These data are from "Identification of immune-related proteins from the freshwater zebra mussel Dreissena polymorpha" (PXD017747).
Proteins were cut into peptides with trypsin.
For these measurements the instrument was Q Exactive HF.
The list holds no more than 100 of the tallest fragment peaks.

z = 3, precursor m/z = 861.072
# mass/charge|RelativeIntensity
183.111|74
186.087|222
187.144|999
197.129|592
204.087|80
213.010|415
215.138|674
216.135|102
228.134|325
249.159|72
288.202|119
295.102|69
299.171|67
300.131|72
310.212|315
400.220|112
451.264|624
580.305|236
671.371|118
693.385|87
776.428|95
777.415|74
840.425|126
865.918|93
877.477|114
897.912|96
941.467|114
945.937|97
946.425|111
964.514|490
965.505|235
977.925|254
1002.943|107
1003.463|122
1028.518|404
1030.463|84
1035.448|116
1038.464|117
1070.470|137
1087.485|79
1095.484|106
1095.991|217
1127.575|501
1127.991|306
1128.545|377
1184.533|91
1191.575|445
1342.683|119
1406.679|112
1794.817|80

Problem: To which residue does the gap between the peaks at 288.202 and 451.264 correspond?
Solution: They sit 163.062 apart, and that matches tyrosine (Y) (residue mass 163.063).

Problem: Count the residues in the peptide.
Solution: Its length is 22 residues.

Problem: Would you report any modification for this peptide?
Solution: Yes: carbamidomethylation on C7 and oxidation on M17.

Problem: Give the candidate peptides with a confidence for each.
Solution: ITLNANC[Carbamidomethyl]GSDESKYSTM[Oxidation]LEYRL (0.99)

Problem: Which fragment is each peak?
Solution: 288.202 is y(2), 451.264 is y(3), 580.305 is y(4), 693.385 is y(5), 840.425 is y(6), 941.467 is y(7), 1028.518 is y(8), 1191.575 is y(9), 1406.679 is y(11), 1794.817 is y(15), 897.912 is y(15)^2, 977.925 is y(16)^2, 1070.470 is y(18)^2, 215.138 is b(2), 776.428 is y(6)-CH4SO, 877.477 is y(7)-CH4SO, 1127.575 is y(9)-CH4SO, 865.918 is y(15)-CH4SO^2, 1038.464 is y(18)-CH4SO^2, 197.129 is b(2)-H2O, 310.212 is b(3)-H2O, 187.144 is a(2), 186.087 is internal NA, 216.135 is internal SK, 228.134 is internal LN, 299.171 is internal LNA, 300.131 is internal NAN, 400.220 is internal TLNA